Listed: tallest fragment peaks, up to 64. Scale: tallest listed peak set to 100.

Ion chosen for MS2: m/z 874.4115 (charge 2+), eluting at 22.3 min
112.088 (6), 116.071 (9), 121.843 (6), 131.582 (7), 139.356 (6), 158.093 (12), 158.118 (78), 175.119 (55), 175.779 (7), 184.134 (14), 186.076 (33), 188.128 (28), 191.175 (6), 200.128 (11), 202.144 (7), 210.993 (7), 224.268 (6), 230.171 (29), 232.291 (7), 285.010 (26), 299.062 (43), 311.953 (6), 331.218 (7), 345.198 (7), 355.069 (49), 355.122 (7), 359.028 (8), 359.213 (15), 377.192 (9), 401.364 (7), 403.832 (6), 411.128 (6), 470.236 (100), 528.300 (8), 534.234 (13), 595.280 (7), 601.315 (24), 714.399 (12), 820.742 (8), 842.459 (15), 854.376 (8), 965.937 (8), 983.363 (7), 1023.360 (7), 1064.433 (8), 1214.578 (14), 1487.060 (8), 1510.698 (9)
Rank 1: [TMT6plex]-ENQLQQEDPM[Oxidation]DR
Reliability: 0.99
Modified residues: a TMT 6/10/11-plex tag on the N-terminus and oxidation on M10 | Theoretical neutral mass: 1746.8046 Da | Precursor error: +2.2 ppm | Intensity explained: 38% | From protein: Rab GTPase-activating protein 1-like (Rabgap1l, A6H6A9) | Species: Mus musculus | Order taken from the database: N2-Q3, Q6-D8, P9-D11
Ion assignments:
ion	m/z
imm R-17	112.088
y(1)-17	158.093
y(1)	175.119
whole tag	230.171
a(1)	331.218
b(1)	359.213
y(4)-64	470.236
y(4)	534.234
b(3)	601.315
b(4)	714.399
b(5)	842.459
b(8)	1214.578

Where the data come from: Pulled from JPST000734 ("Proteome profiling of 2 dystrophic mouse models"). The sample analysed here came from Mus musculus. Conditions of this sample: strain: C57BL/6 background; material: tibialis anterior muscle; health: mixed: healthy and Duchenne muscular dystrophy models; time: 80 weeks of age; multiplexed genotypes: wild type, mdx, mdx52 (3 mice each); fraction: IEF fraction 09. The proteins had been digested by trypsin. The mass spectrometer used was Q Exactive, with HCD as the fragmentation method.